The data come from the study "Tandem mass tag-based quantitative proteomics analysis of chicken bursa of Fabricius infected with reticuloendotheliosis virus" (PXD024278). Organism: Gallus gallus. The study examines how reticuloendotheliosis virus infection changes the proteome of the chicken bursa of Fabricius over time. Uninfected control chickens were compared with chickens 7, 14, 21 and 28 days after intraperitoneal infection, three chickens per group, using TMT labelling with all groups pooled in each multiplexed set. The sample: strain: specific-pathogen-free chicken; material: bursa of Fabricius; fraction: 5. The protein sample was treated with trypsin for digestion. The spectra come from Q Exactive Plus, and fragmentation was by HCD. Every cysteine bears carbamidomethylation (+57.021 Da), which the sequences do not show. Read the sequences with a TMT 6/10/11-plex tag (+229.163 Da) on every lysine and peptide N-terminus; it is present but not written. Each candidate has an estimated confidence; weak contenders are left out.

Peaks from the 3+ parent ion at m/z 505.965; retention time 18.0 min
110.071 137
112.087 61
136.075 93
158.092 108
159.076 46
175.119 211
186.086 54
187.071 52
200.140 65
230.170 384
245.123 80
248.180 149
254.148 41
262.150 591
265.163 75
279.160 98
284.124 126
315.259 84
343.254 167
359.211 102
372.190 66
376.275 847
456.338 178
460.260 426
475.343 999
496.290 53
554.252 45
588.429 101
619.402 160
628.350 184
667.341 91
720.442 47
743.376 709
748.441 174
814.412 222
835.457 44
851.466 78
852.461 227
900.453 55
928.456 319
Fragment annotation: 376.275 y1, 475.343 y2, 588.429 y3, 359.211 b1, 460.260 b2, 628.350 b4, 743.376 b5, 814.412 b6, 928.456 b7, 158.092 internal-AN-CO, 159.076 internal-AD-CO, 186.086 internal-AN, 187.071 internal-AD, 284.124 internal-PAD, 230.170 intact tag
Match: ETPADANIVK
Est. probability: 0.99
Calculated mass: 1514.8710 Da | Bonds covered: 8 of 9 | Observed mass: 1514.873 Da | Residues the ladder does not order: P3-A4